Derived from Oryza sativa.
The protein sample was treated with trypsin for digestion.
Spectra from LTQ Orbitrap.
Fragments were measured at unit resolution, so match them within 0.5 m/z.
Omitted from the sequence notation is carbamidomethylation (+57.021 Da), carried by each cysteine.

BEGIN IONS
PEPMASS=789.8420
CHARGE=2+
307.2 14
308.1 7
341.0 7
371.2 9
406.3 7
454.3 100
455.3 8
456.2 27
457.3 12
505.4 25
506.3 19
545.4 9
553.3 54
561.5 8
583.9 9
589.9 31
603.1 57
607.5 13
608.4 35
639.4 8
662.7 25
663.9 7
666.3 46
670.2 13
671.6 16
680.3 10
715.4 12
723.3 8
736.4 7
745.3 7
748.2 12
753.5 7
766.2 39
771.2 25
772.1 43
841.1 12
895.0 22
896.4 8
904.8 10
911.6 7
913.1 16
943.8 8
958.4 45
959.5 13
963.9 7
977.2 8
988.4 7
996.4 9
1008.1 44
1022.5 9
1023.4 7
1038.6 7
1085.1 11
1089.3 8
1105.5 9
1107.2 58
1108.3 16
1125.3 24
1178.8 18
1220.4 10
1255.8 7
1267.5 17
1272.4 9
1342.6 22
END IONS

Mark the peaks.
307.2 = y2, 454.3 = y3, 553.3 = y4, 666.3 = y5, 958.4 = y7, 1105.5 = y8, 1220.4 = y9, 1125.3 = b9, 1272.4 = b10, 341.0 = b3-H2O, 456.2 = b4-H2O, 603.1 = b5-H2O, 766.2 = b6-H2O, 896.4 = b7-NH3, 455.3 = y3 13C, 959.5 = y7 13C

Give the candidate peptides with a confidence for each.
ENDDFYELVFCK
Chance of being right: 99%
Other candidates: none found

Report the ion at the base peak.
The signal at m/z 454.3 corresponds to y3, namely the last 3 residues (FCK), charge 1+.

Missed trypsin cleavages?
No.